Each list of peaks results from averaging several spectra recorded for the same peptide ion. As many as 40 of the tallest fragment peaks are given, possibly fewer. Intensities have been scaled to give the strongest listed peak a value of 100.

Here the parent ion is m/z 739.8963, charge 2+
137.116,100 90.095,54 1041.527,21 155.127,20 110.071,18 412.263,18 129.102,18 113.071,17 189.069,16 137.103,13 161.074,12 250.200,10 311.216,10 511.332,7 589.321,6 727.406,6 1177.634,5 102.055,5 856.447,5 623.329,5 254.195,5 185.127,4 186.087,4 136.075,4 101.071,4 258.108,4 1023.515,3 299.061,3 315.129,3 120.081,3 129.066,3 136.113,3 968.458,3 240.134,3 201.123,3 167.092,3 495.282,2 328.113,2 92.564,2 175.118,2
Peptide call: GMLK(+8)GQESEVTGVK(+8)
Chance of being right: 99%
Modified residues: a heavy SILAC label on K4 and a heavy SILAC label on K14; Formula: C49[13C]12H107N13[15N]4O22S; Theoretical neutral mass: 1477.7781 Da; Matched intensity: 58%; Bonds covered: 11 of 13; Protein match: Elongation factor G (fusA, P0A6M8); Protein's organism: Escherichia coli
Peak annotations: Q immonium (101.071) | E immonium (102.055) | y1-H2O (137.116) | y1 (155.127) | a2 (161.074) | b2 (189.069) | y2 (254.195) | y3 (311.216) | int(GQE) (315.129) | y4 (412.263) | b5 (495.282) | y5 (511.332) | y11^2 (589.321) | y7 (727.406) | y8 (856.447) | b9 (968.458) | y10-H2O (1023.515) | y10 (1041.527) | y11 (1177.634)

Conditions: The sample derives from Escherichia coli. The spectra were recorded with HCD fragmentation.